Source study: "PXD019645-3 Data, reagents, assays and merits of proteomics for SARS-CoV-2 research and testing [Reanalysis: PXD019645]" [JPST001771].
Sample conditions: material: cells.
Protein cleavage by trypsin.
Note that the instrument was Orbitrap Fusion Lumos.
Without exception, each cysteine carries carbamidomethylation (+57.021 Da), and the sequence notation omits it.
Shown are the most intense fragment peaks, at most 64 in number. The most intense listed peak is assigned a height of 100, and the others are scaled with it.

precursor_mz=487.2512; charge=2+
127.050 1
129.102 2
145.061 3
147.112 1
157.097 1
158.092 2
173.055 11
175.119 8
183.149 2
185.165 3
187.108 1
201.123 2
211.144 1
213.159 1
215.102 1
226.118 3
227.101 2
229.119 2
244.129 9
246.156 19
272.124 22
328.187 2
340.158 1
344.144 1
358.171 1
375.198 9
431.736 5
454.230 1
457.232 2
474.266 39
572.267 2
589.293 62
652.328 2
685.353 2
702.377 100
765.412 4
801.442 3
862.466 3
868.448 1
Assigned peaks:
175.119,y1
246.156,y2
375.198,y3
474.266,y4
589.293,y5
702.377,y6
801.442,y7
173.055,b2
272.124,b3
158.092,y1-NH3
358.171,y3-NH3
572.267,y5-NH3
685.353,y6-NH3
145.061,a2
244.129,a3
129.102,GV-CO internal
157.097,GV internal
185.165,VL-CO internal
187.108,DV-CO internal
201.123,LD-CO internal
213.159,VL internal
215.102,DV internal
229.119,LD internal
328.187,VLD internal
344.144,DVE internal
Best hit: DGVLDVEAR, probability 99%
Modifications: none | Share of listed intensity explained: 91% | Bonds covered: 7 of 8 | Neutral mass: 972.488 Da | Order not shown by the fragments: D1-G2